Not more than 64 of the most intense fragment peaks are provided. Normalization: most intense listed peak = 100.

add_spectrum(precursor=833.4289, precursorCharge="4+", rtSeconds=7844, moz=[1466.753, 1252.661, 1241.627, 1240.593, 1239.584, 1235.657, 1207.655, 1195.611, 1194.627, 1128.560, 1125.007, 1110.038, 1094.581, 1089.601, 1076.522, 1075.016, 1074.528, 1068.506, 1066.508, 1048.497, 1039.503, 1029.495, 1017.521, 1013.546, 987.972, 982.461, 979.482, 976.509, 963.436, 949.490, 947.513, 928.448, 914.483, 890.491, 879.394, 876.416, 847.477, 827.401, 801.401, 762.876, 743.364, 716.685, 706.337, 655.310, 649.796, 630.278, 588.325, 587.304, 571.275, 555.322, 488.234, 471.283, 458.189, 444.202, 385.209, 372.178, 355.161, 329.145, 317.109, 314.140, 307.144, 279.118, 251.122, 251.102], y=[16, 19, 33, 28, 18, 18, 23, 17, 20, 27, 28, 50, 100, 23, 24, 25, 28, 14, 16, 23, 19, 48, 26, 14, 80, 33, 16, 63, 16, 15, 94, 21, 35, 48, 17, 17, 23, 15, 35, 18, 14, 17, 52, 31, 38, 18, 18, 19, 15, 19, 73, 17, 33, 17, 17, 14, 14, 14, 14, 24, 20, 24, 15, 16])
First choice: VHLQFDDKDTIAHDVNDIAAVVIDVVPDEK
P(correct): 90%
PTMs: none; Molecular formula: C147H232N38O50; Theoretical neutral mass: 3329.6780 Da; Matched intensity: 19%; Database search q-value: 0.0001
Fragment ions: 488.23 is y4, 587.30 is y5, 801.40 is y7, 914.48 is y8, 1013.55 is y9, 982.46 is b17 2+, 655.31 is b17 3+, 1074.53 is b19 2+, 716.69 is b19 3+, 1110.04 is b20 2+

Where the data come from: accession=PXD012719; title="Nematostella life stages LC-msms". Organism of origin: Nematostella vectensis. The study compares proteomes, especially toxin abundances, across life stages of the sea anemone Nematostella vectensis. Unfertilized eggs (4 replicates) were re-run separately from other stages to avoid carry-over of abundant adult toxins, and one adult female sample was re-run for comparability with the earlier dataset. Proteins were digested with trypsin. Fragmentation was carried out by HCD, with Q Exactive as the instrument.